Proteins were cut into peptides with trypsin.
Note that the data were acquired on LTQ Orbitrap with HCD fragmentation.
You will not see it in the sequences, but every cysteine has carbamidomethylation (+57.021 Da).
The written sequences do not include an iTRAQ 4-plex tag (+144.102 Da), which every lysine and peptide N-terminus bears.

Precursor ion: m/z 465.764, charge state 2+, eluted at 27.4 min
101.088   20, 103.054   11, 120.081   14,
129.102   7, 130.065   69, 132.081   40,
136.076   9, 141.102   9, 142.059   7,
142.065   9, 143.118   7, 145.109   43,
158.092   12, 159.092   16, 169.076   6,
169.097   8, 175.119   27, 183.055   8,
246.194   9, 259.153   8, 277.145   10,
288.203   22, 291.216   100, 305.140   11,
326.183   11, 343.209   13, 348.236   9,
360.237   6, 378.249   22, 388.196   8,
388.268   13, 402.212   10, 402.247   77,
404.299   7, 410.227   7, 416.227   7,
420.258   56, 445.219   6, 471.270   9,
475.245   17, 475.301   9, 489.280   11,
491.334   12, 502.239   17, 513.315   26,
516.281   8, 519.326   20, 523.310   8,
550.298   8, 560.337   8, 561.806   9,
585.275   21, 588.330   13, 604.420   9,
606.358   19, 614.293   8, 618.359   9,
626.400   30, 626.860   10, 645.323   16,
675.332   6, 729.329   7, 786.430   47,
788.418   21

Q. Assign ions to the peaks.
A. y1 +R 175.119, y3 +PA 343.209, y5 +GI 513.315, y6 +L 626.400, b1 +C 305.140, b3 +LG 475.245, b4 +I 588.330, y1-NH3 158.092, y3-NH3 326.183, a1 277.145, a4 560.337, whole tag 145.109

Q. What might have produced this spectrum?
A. CLGIPAR
Estimated probability: 0.90
Other contenders: none